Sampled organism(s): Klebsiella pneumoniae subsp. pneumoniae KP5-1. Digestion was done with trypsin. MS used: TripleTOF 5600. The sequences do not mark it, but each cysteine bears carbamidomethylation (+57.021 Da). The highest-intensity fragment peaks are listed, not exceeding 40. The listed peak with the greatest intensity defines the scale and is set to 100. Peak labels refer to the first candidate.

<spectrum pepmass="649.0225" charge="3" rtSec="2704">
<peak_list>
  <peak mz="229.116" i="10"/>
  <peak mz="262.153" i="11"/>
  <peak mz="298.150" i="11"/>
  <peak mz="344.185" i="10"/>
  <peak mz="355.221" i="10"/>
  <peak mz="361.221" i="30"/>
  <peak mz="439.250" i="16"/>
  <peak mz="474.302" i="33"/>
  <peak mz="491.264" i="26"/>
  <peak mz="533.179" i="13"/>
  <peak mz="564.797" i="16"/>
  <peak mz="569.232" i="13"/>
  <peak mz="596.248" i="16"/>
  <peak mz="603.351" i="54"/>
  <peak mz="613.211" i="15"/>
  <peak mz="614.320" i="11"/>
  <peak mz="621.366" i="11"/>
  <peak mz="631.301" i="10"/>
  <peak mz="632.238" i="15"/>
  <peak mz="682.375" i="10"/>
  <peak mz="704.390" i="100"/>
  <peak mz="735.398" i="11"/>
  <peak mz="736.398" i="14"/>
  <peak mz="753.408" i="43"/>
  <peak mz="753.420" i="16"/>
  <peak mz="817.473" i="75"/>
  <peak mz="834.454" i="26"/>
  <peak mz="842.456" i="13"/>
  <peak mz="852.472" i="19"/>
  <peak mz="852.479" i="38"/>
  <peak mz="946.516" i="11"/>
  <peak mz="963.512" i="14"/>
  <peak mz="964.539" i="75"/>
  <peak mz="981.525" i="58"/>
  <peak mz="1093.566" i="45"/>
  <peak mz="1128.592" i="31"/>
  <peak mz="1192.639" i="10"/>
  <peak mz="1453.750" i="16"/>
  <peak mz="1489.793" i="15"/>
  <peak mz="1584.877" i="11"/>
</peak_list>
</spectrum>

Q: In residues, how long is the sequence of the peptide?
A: The peptide is 17 residues long.

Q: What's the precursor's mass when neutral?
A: Mass (neutral) 1944.046 Da, computed as (m/z − 1.00728) × 3.

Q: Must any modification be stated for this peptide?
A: Modifications to report: none.

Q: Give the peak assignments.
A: 262.153 (y2) | 361.221 (y3) | 474.302 (y4) | 603.351 (y5) | 704.390 (y6) | 817.473 (y7) | 964.539 (y8) | 1093.566 (y9) | 1192.639 (y10) | 1489.793 (y13) | 852.472 (y15^2+) | 355.221 (b3) | 682.375 (b6) | 753.408 (b7) | 852.479 (b8) | 981.525 (b9) | 1128.592 (b10) | 1584.877 (b14) | 344.185 (y3-NH3) | 946.516 (y8-H2O) | 439.250 (b4-NH3) | 735.398 (b7-H2O) | 736.398 (b7-NH3) | 834.454 (b8-H2O) | 963.512 (b9-H2O) | 1453.750 (b13-H2O) | 229.116 (int(VE))

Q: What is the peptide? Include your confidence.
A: QILTPEAVEFLTELVSR
Confidence: 99%

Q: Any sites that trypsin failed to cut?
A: No missed cleavages.